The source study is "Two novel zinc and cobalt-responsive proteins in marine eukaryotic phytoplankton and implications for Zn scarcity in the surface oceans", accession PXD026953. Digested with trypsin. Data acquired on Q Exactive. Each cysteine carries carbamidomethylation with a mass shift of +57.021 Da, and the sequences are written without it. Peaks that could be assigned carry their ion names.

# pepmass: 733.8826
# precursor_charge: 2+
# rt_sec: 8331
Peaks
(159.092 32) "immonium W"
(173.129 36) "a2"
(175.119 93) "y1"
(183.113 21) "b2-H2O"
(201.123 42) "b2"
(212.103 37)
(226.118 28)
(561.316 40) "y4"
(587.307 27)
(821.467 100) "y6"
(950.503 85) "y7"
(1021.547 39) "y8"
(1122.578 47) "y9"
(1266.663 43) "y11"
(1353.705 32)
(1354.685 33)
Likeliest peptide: LSGSTAEFLSIWR
Conf.: confident, 99%
Modifications: none; Precursor mass error: -4.0 ppm; Matched intensity: 79%; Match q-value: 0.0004; Stretches of unproven order: L1-S2, G3-S4, F8-L9, S10-W12